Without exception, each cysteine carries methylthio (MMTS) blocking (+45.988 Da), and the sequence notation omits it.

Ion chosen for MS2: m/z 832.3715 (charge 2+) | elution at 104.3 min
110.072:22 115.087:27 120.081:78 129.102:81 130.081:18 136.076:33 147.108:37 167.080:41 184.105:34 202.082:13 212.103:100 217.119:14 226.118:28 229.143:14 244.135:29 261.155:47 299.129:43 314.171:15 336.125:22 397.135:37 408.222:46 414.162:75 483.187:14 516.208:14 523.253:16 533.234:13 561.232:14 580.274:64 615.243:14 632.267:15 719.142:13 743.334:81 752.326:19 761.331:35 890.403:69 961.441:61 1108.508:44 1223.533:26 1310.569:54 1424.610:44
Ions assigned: 115.087 = a2, 120.081 = imm F, 129.102 = y1-H2O, 136.076 = imm Y, 202.082 = NS internal, 212.103 = PN internal, 261.155 = y2, 408.222 = y3, 414.162 = PNSD internal, 483.187 = FYGD internal, 523.253 = y4, 561.232 = PNSDF internal, 580.274 = y5, 632.267 = PNSDFA internal, 743.334 = y6, 752.326 = y13-H2O^2, 761.331 = y13^2, 890.403 = y7, 961.441 = y8, 1108.508 = y9, 1223.533 = y10, 1310.569 = y11, 1424.610 = y12
Proposed peptide: AAPNSDFAFYGDFNK, 99%
Mods: none
Formula: C77H102N18O24
Matched intensity: 72%
Bond coverage: 12 of 14
From protein: Periplasmic nitrate reductase (napA, A8FLJ3)
Organism: Campylobacter jejuni
Residues whose order the peaks leave open: N14-K15

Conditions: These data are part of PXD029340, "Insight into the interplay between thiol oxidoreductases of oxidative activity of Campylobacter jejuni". Taxonomy: Campylobacter jejuni subsp. jejuni 81116. Recorded for this sample: strain: 81116; genome: CP000814; material: cells; extract: periplasmic proteins (osmotic shock, TCA precipitation); medium: BHI with 5% fetal bovine serum; time: 16-18 h; setting: microaerobic, 37 °C. Proteins were digested with trypsin. The experiment used Q Exactive as its mass spectrometer.